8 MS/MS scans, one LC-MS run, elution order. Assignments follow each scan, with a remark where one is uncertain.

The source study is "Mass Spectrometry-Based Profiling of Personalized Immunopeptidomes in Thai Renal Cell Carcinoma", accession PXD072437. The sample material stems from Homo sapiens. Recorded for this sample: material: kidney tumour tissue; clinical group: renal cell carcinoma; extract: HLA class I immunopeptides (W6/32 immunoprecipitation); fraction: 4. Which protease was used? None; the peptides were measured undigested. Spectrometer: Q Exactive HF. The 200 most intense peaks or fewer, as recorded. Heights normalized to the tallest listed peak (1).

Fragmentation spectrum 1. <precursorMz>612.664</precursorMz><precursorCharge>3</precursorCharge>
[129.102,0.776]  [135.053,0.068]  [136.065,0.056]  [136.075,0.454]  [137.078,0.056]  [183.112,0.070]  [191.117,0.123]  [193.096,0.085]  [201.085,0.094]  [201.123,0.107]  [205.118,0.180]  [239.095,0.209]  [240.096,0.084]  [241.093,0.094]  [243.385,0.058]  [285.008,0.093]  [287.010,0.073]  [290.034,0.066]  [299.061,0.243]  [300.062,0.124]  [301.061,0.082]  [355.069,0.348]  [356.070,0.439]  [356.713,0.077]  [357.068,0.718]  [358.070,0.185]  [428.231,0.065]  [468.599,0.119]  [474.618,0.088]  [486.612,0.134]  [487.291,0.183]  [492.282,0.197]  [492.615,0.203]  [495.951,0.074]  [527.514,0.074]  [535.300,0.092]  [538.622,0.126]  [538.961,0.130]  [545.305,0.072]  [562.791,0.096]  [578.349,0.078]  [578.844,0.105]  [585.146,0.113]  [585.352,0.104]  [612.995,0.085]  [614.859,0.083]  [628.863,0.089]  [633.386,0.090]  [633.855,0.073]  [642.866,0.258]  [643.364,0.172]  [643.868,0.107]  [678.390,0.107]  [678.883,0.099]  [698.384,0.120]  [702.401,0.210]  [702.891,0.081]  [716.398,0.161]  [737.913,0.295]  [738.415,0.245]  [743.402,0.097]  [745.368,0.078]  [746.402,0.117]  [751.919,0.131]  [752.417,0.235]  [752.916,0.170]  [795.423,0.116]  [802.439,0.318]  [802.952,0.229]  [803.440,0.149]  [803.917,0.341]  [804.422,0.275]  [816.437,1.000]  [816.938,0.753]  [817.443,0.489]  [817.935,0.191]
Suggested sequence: ARLSQRFPKAEFAEVS
Conf.: 90%
Also possible: none
Elemental formula: C82H130N24O24 | Theoretical neutral mass: 1834.9690 Da | Protein match: Albumin (ALB, P02768) | Protein positions: 241-256 | Stretches of unproven order: A1-R6, F7-A10, V15-S16
Fragment annotation: 816.437 b14++, 816.938 b14++ isotope, 817.443 b14++ 2nd isotope, 642.866 b11++, 752.417 b13++ isotope, 205.118 y2, 643.364 b11++ isotope, 752.916 b13++ 2nd isotope, 716.398 b12++, 751.919 b13++, 643.868 b11++ 2nd isotope, 743.402 b13-NH3++, 562.791 y10++, 578.349 b10++, 356.713 b6++, 633.855 b11-H2O++

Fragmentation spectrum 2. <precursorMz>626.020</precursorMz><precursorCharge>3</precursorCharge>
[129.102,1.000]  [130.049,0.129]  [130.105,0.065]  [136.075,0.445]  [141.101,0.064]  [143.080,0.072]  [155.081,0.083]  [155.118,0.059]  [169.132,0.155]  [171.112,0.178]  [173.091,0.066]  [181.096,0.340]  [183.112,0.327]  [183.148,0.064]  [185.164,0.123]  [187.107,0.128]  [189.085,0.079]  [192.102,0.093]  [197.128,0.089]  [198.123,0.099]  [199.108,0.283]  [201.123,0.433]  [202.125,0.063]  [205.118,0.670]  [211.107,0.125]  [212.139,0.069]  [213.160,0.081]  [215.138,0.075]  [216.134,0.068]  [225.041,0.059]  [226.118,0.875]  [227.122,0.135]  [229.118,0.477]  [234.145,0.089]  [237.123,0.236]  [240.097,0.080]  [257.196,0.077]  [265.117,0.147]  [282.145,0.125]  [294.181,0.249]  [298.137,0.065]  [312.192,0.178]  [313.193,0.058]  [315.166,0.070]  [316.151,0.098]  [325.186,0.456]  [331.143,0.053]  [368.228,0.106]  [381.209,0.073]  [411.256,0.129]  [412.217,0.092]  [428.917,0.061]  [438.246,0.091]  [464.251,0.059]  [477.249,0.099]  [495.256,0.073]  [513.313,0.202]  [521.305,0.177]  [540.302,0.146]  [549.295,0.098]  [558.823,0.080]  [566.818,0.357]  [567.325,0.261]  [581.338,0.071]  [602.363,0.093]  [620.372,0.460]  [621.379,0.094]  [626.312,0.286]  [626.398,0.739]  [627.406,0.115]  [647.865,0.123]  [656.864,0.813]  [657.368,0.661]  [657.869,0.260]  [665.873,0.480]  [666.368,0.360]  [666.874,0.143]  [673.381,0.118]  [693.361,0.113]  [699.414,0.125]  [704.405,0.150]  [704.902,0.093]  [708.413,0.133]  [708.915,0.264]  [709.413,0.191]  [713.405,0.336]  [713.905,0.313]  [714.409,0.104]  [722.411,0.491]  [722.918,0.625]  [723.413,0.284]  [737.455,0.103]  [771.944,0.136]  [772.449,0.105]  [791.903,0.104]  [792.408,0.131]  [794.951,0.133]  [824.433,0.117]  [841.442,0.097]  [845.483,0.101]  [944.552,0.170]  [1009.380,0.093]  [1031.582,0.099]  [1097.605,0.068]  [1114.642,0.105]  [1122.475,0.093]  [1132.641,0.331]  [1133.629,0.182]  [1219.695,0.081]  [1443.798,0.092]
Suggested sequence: YTKKVPQVSTPTLVEVS
Conf.: 99%
Also possible: none
Elemental formula: C85H142N20O27 | Theoretical neutral mass: 1875.0353 Da | Protein match: Albumin (ALB, P02768) | Protein positions: 435-451 | Stretches of unproven order: Y1-T2, P6-Q7, P11-T12, V16-S17
Fragment annotation: 656.864 b12-H2O++, 205.118 y2, 657.368 b12-H2O++ isotope, 722.918 b13++ isotope, 722.411 b13++, 665.873 b12++, 620.372 b5, 325.186 VPQ internal, 136.075 immonium Y, 666.368 b12++ isotope, 566.818 b10++, 713.405 b13-H2O++, 713.905 b13-H2O++ isotope, 723.413 b13++ 2nd isotope, 567.325 b10++ isotope, 657.869 b12-H2O++ 2nd isotope, 294.181 PTL-H2O internal, 237.123 a2, 312.192 PTL internal, 521.305 b4, 944.552 b8, 265.117 b2, 540.302 PTLVE internal, 666.874 b12++ 2nd isotope, 771.944 b14++, 411.256 PTLV internal, 187.107 y2-H2O, 699.414 b6-H2O, 772.449 b14++ isotope, 714.409 b13-H2O++ 2nd isotope, 845.483 b7, 1031.582 b9, 316.151 y3-H2O, 621.379 b5 isotope, 602.363 b5-H2O, 412.217 PQVS internal, 315.166 QVS internal, 313.193 PTL internal isotope

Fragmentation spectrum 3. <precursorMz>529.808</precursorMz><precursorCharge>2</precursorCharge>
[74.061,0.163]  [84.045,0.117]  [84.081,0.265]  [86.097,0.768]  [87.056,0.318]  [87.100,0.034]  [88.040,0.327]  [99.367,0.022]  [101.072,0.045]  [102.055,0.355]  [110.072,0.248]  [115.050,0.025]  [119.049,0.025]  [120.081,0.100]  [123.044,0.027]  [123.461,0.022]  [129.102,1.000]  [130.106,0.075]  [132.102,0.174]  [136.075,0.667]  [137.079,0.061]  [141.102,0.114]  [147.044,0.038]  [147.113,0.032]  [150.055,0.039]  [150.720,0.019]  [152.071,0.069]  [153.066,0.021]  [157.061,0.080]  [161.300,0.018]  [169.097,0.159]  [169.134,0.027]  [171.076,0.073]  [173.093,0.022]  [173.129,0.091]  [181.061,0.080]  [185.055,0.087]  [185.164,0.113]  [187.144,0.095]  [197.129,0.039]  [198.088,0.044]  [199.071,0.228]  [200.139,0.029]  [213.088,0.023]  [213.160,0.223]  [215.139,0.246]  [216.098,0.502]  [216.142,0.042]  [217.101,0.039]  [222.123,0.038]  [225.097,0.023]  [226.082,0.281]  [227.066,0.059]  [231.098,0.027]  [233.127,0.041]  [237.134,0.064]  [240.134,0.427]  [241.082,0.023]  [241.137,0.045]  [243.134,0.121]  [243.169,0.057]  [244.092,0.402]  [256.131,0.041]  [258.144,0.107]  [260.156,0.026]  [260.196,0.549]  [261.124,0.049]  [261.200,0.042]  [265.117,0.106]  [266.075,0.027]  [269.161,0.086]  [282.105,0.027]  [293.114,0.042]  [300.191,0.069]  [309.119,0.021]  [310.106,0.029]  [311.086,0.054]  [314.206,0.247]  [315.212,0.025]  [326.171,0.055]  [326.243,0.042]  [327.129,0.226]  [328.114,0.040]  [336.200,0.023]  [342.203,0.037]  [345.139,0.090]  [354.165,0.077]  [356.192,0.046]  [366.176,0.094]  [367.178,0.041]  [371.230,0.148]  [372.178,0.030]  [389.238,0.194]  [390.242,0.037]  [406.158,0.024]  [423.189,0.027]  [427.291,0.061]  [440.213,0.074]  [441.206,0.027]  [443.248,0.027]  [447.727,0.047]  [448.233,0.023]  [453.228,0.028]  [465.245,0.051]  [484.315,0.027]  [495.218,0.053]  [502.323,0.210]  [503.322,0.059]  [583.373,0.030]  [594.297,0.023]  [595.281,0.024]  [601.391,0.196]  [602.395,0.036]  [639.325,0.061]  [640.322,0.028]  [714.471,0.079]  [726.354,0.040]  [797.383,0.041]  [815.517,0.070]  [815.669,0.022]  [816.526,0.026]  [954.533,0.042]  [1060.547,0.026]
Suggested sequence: NETLVIEKL
Conf.: 99%
Also possible: none
Elemental formula: C47H83N11O16 | Theoretical neutral mass: 1057.6019 Da | Protein match: Ewing's tumor-associated antigen 1 (ETAA1, Q9NY74) | Protein positions: 327-335 | Stretches of unproven order: N1-E2
Fragment annotation: 86.097 immonium L/I, 260.196 y2, 216.098 a2, 244.092 b2, 102.055 immonium E, 87.056 a1, 226.082 b2-H2O, 84.081 immonium K-NH3, 314.206 TLV internal, 327.129 b3-H2O, 502.323 y4, 601.391 y5, 389.238 y3, 132.102 y1, 74.061 immonium T, 371.230 y3-H2O, 84.045 immonium E-H2O, 345.139 b3, 714.471 y6, 440.213 b4-H2O, 815.517 y7, 427.291 TLVI internal, 227.066 b2-NH3, 503.322 y4 isotope, 243.169 y2-NH3, 261.200 y2 isotope, 326.243 LVI internal, 328.114 b3-NH3, 217.101 a2 isotope, 390.242 y3 isotope, 342.203 VIE internal, 602.395 y5 isotope, 87.100 immonium L/I isotope, 583.373 y5-H2O, 484.315 y4-H2O, 443.248 ETLV internal, 816.526 y7 isotope, 315.212 TLV internal isotope

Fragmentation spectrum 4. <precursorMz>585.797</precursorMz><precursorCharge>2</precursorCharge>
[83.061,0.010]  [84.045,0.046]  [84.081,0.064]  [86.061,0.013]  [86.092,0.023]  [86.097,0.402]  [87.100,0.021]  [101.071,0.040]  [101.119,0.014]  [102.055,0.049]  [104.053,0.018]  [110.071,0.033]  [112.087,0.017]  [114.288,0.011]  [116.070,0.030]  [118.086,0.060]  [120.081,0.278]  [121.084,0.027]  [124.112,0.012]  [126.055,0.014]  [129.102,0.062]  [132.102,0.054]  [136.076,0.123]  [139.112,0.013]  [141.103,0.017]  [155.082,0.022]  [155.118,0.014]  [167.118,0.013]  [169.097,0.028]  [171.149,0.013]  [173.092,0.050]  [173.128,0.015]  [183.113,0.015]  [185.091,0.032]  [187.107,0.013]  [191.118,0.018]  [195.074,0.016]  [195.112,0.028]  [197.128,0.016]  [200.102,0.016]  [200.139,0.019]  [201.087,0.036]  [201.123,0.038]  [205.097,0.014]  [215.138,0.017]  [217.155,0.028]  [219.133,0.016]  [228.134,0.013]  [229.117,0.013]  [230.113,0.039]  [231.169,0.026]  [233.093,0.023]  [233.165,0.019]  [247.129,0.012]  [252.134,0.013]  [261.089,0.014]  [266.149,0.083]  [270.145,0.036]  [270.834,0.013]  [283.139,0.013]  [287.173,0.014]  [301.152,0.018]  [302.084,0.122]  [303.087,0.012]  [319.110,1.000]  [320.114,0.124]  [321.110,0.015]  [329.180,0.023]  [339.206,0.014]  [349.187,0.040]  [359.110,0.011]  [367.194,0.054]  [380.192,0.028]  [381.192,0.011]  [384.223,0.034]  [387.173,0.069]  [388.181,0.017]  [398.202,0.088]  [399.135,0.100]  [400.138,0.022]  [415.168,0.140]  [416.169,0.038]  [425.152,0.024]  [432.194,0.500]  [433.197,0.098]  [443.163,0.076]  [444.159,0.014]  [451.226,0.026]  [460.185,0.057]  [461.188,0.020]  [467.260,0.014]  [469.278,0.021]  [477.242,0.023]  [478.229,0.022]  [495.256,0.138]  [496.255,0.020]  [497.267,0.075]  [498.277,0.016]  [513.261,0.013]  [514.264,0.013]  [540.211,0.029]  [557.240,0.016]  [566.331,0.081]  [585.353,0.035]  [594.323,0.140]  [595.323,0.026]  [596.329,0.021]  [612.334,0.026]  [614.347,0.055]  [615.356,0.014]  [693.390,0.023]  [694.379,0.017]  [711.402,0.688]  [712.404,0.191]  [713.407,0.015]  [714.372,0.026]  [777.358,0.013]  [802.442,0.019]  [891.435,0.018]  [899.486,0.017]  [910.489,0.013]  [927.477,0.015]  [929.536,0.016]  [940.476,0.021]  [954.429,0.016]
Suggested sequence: unidentified

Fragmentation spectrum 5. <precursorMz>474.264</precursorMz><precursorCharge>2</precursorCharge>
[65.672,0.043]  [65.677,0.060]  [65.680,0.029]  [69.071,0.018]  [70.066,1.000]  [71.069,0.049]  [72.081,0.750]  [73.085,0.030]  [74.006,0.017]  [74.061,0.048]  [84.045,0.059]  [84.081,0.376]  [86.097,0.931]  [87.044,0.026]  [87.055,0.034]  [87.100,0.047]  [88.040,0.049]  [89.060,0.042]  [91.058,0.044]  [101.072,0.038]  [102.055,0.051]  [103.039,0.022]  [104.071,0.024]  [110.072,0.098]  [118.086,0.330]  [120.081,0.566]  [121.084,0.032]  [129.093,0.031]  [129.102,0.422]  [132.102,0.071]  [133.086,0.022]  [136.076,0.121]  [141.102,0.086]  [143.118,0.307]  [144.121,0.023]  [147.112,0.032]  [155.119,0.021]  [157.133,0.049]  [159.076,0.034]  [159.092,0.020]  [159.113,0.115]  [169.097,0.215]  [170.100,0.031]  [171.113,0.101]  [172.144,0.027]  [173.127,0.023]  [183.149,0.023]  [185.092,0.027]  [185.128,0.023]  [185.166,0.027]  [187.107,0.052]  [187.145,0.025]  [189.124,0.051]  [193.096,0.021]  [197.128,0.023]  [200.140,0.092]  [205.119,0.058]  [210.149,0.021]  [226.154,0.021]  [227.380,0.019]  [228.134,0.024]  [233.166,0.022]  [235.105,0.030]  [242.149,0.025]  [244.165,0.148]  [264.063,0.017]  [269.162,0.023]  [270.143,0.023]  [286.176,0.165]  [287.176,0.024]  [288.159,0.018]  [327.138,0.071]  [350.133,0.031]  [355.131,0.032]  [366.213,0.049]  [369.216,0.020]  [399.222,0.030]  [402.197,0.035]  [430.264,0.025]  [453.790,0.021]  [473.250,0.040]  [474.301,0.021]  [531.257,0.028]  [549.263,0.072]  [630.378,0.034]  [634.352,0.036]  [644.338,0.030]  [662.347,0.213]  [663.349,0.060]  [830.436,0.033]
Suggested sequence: KASDFLPAV
Conf.: 99%
Also possible: none
Elemental formula: C44H70N10O13 | Theoretical neutral mass: 946.5124 Da | Protein match: Katanin p80 WD40 repeat-containing subunit B1 (KATNB1, Q9BVA0) | Protein positions: 466-474 | Stretches of unproven order: K1-A2, S3-D4
Fragment annotation: 70.066 immonium P, 86.097 immonium L/I, 72.081 immonium V, 120.081 immonium F, 84.081 immonium K-NH3, 118.086 y1, 169.097 PA internal, 662.347 b6, 286.176 y3, 171.113 y2-H2O, 200.140 b2, 141.102 PA-CO internal, 549.263 b5, 663.349 b6 isotope, 189.124 y2, 71.069 immonium P isotope, 88.040 immonium D, 87.100 immonium L/I isotope, 634.352 a6, 402.197 b4, 159.076 AS internal, 830.436 b8, 121.084 immonium F isotope, 350.133 SDF internal, 170.100 PA internal isotope, 73.085 immonium V isotope, 644.338 b6-H2O, 531.257 b5-H2O, 172.144 a2, 287.176 y3 isotope, 270.143 b3-NH3, 269.162 b3-H2O

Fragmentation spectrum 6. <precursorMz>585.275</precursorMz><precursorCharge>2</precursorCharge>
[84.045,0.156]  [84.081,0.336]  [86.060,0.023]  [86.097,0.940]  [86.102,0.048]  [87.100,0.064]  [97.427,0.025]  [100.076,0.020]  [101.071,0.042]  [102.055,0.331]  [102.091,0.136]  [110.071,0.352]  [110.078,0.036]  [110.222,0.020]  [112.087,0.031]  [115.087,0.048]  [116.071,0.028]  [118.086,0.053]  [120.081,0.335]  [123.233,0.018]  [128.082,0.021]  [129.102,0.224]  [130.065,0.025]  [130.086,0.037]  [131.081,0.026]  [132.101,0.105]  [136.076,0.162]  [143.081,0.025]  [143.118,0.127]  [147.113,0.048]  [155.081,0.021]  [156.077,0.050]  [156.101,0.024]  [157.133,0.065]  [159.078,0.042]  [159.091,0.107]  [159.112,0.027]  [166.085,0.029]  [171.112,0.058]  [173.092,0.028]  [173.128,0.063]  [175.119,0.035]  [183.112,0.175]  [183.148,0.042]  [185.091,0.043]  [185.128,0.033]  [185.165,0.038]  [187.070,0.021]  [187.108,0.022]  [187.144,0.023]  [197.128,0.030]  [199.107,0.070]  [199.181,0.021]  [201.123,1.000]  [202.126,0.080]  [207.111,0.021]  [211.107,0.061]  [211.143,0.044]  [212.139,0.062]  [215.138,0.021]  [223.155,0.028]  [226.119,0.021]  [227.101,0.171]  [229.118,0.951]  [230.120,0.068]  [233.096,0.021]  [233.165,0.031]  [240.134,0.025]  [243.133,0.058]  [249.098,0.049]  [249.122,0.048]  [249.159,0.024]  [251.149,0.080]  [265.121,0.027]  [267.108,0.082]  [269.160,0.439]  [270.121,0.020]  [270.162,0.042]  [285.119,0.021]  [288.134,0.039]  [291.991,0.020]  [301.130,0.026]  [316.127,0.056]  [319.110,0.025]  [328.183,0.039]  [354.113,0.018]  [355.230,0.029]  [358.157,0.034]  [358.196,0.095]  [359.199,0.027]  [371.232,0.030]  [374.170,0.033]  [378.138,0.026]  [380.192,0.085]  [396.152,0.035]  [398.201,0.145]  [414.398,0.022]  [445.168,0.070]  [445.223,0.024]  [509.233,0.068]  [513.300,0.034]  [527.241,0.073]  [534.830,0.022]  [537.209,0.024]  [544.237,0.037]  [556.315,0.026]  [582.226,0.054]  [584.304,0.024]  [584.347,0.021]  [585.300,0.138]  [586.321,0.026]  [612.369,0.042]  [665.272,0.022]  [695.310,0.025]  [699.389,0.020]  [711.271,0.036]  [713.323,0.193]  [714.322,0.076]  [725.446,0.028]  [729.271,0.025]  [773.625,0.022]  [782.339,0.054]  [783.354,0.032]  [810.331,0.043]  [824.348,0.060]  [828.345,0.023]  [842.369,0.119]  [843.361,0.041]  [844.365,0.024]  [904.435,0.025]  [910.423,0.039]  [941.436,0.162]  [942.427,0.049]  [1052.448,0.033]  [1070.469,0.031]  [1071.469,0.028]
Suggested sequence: VEVEWEEHL
Conf.: 99%
Also possible: none
Elemental formula: C53H76N12O18 | Theoretical neutral mass: 1168.5401 Da | Protein match: Interferon-stimulated 20 kDa exonuclease-like 2 (ISG20L2, Q9H9L3) | Protein positions: 338-346 | Stretches of unproven order: none
Fragment annotation: 201.123 a2, 229.118 b2, 86.097 immonium L/I, 269.160 y2, 110.071 immonium H, 102.055 immonium E, 713.323 y5, 941.436 y7, 84.045 immonium E-H2O, 398.201 y3, 842.369 y6, 159.091 immonium W, 132.101 y1, 380.192 y3-H2O, 267.108 EH internal, 251.149 y2-H2O, 202.126 a2 isotope, 714.322 y5 isotope, 527.241 y4, 445.168 EWE internal, 509.233 y4-H2O, 230.120 b2 isotope, 87.100 immonium L/I isotope, 211.107 b2-H2O, 824.348 y6-H2O, 316.127 EW internal, 582.226 WEEH internal, 249.098 EH-H2O internal, 270.162 y2 isotope, 328.183 b3, 288.134 EW-CO internal, 544.237 EVEW internal, 396.152 EEH internal, 358.157 EVE internal, 1052.448 y8-H2O, 1070.469 y8, 1071.469 y8 isotope, 378.138 EEH-H2O internal, 695.310 y5-H2O

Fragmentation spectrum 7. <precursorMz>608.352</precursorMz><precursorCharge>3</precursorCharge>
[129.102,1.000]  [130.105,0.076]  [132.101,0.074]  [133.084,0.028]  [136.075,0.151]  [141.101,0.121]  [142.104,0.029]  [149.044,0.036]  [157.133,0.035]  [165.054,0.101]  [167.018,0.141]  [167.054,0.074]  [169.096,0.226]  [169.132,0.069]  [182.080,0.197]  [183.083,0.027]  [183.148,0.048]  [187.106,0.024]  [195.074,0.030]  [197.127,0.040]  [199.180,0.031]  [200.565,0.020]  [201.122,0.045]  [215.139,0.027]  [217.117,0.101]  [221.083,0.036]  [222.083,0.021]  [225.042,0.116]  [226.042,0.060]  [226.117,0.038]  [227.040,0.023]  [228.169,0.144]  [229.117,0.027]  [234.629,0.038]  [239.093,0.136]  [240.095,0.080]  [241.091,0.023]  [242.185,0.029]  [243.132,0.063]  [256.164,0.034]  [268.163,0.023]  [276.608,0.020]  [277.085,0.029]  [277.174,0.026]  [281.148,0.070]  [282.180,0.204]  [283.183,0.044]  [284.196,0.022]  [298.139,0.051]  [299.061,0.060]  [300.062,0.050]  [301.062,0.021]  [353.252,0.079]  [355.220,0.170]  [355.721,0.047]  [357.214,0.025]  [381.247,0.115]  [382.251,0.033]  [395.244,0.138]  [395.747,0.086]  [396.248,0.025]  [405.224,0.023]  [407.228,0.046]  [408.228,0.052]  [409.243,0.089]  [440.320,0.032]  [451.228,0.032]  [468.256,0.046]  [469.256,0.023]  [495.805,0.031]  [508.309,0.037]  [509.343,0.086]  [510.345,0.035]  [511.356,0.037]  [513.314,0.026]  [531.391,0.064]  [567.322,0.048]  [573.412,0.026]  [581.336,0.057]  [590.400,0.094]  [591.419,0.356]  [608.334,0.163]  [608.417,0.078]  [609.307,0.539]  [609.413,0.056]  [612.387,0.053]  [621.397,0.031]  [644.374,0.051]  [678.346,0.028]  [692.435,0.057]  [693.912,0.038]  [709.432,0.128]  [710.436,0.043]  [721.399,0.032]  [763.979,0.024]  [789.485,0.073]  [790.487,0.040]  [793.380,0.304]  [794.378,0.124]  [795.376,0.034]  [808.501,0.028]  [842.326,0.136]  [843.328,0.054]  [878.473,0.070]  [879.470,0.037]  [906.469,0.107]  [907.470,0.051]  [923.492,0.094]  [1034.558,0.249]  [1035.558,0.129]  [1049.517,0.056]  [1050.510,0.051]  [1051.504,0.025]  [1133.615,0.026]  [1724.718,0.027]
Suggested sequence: [Gln->pyro-Glu]-QDVPVRDLKPAIVKVY
Conf.: 99%
Also possible: none
Elemental formula: C85H139N21O23 | Theoretical neutral mass: 1822.0353 Da | Protein match: Alpha-2-macroglobulin (A2M, P01023) | Protein positions: 1435-1450 | Stretches of unproven order: Q1-R6
Fragment annotation: 793.380 b7, 1034.558 b9, 282.180 PAI internal, 182.080 y1, 136.075 immonium Y, 395.244 y7++, 1035.558 b9 isotope, 709.432 PVRDLK internal, 794.378 b7 isotope, 381.247 PAIV internal, 906.469 b8, 409.243 y3, 509.343 PAIVK internal, 395.747 y7++ isotope, 789.485 y7, 281.148 y2, 878.473 a8, 692.435 y6, 581.336 PVRDL internal, 907.470 b8 isotope, 298.139 a3, 468.256 PVRD internal, 283.183 PAI internal isotope, 710.436 PVRDLK internal isotope, 790.487 y7 isotope, 508.309 y4, 879.470 a8 isotope, 510.345 PAIVK internal isotope, 795.376 b7 2nd isotope, 382.251 PAIV internal isotope, 440.320 IVKV internal, 621.397 y5, 678.346 b6, 183.083 y1 isotope, 513.314 RDLK internal, 357.214 DLK internal, 396.248 y7++ 2nd isotope, 469.256 PVRD internal isotope, 284.196 AIV internal

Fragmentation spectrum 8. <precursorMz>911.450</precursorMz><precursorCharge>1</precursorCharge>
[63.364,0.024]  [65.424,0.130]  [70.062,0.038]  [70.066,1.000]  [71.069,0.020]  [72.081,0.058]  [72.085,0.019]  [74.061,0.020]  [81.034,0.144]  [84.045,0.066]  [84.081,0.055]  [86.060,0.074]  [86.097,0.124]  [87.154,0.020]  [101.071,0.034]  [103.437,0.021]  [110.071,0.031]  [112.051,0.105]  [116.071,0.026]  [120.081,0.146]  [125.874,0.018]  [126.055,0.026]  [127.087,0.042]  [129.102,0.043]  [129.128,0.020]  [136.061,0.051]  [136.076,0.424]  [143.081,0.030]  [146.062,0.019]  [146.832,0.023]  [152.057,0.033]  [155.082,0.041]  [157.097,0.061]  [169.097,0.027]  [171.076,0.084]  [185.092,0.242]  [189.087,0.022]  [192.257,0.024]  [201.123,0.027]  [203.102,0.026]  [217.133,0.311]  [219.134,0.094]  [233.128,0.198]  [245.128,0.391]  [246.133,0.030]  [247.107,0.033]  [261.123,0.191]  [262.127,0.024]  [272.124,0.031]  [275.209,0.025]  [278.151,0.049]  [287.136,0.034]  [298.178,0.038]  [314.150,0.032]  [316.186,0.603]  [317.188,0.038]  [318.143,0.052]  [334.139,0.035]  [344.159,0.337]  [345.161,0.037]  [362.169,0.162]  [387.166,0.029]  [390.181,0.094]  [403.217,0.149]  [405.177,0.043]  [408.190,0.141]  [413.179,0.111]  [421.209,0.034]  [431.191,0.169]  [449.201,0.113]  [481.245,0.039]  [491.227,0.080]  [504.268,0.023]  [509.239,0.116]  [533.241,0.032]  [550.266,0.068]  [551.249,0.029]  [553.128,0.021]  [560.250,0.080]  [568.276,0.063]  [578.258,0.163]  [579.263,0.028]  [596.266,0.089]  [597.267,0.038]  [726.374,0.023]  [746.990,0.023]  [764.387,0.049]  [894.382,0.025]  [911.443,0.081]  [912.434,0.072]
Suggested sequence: FPYTSPSL
Conf.: 99%
Also possible: none
Elemental formula: C44H62N8O13 | Theoretical neutral mass: 910.4436 Da | Protein match: Fanconi anemia group C protein (FANCC, Q00597) | Protein positions: 341-348 | Stretches of unproven order: S7-L8
Fragment annotation: 70.066 immonium P, 316.186 y3, 136.076 immonium Y, 245.128 b2, 344.159 PYT-H2O internal, 217.133 a2, 185.092 SP internal, 233.128 PY-CO internal, 261.123 PY internal, 578.258 b5-H2O, 362.169 PYT internal, 403.217 y4, 120.081 immonium F, 408.190 b3, 86.097 immonium L/I, 509.239 b4, 449.201 PYTS internal, 219.134 y2, 596.266 b5, 171.076 TS-H2O internal, 911.443 p, 491.227 b4-H2O, 568.276 a5, 157.097 SP-CO internal, 764.387 y7, 481.245 a4, 597.267 b5 isotope, 317.188 y3 isotope, 298.178 y3-H2O, 345.161 PYT-H2O internal isotope, 272.124 SPS internal, 246.133 b2 isotope, 579.263 b5-H2O isotope, 201.123 y2-H2O, 262.127 PY internal isotope, 504.268 y5, 189.087 TS internal, 74.061 immonium T, 71.069 immonium P isotope